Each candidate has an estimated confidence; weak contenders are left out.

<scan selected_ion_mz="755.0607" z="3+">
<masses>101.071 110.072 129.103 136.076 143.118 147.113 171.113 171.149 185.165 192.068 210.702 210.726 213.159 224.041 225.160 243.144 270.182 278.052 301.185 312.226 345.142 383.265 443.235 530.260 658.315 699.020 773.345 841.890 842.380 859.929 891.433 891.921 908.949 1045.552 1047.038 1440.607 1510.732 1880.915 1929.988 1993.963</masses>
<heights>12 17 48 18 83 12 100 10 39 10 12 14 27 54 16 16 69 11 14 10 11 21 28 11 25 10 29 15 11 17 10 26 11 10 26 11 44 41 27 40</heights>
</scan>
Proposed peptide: AVVIVVNKWDAVDKDESTM[+15.9949]K - good, 90%
Molecular formula: C99H163N25O33S
Mass error: +1.6 ppm
Matched intensity: 59%
From protein: GTPase Der (der, P50743)
Taxon: Bacillus subtilis
Order taken from the database: A1-V2, N7-K8, W9-M19
Ions assigned: [(129.10, "y1-H2O"), (143.12, "a2"), (147.11, "y1"), (171.11, "b2"), (185.17, "int VI-CO"), (213.16, "int VI"), (243.14, "int NK"), (270.18, "b3"), (312.23, "int VVI"), (383.27, "b4"), (841.89, "y14++"), (891.43, "y15++"), (1047.04, "y18++"), (1440.61, "y12"), (1880.92, "y16"), (1929.99, "y17-CH4SO"), (1993.96, "y17")]

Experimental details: Biological source: Bacillus subtilis subsp. subtilis str. 168. Experimental condition: strain: 168. Cleavage enzyme: trypsin. Acquired on Q Exactive.